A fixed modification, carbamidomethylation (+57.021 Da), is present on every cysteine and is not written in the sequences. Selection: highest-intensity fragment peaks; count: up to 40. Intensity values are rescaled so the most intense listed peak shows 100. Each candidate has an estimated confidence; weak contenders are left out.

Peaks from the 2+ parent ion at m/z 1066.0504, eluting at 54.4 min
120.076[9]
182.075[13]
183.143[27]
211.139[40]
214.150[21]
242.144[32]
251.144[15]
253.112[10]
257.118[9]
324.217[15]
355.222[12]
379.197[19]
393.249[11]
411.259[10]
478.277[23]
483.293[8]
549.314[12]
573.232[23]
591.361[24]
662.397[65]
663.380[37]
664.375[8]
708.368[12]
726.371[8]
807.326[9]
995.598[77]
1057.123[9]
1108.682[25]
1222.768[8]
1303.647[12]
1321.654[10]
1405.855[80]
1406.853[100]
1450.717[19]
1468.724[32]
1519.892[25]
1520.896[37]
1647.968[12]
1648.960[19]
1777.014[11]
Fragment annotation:
mz,ion
478.277,b(4)
591.361,b(5)
662.397,b(6)
1321.654,b(12)
1468.724,b(13)
1303.647,b(12)-H2O
1450.717,b(13)-H2O
411.259,PLLS internal
573.232,PSCLD internal
Shortlist:
#1 IHQVLAPSCLDSFPLLSAY - probable
Modifications: only the fixed ones
Monoisotopic mass: 2130.0820 Da
Precursor mass error: +2.0 ppm
Intensity explained: 23%
Cleavages seen: 5 of 18
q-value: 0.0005
Termini: one end was not made by the enzyme
Residues whose order the peaks leave open: I1-V4, P7-S12, P14-Y19

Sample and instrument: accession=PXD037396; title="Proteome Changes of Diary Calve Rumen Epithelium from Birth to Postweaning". Origin (species): Bos taurus. Digestion enzyme: trypsin. The spectra come from Q Exactive HF, and fragmentation was by HCD.